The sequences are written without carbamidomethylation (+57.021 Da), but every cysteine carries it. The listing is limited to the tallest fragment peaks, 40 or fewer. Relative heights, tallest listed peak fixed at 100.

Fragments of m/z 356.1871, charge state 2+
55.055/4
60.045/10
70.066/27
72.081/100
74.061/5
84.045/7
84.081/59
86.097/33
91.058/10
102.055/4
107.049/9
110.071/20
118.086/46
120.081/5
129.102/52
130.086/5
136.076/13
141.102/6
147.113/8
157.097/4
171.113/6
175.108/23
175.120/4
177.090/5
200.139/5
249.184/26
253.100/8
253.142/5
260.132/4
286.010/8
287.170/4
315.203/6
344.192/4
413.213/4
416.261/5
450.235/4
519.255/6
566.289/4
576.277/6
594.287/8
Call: KASYSGV
Conf.: very strong, 98%
Elemental formula: C31H50N8O11
Theoretical neutral mass: 710.3599 Da
Bond coverage: 5 of 6
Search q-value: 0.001
Source protein: Decorin (DCN, P07585)
Protein positions: 321-327
Protein's organism: Homo sapiens
Measured neutral mass: 710.360 Da
Specificity: one end was not made by the enzyme
Residues the ladder does not order: K1-A2
Annotated peaks: 72.081 -> immonium V, 84.081 -> immonium K-17, 118.086 -> y(1), 175.108 -> y(2), 136.076 -> immonium Y, 60.045 -> immonium S, 594.287 -> b(6), 519.255 -> b(5)-18, 576.277 -> b(6)-18, 200.139 -> b(2), 157.097 -> y(2)-18, 260.132 -> b(5)-18(2+), 566.289 -> a(6), 450.235 -> b(4), 287.170 -> b(3)

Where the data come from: Sample origin: Homo sapiens. The sample: material: healthy skin; clinical group: healthy volunteer. Protein digestion was performed with trypsin. Measured on Q Exactive (HCD).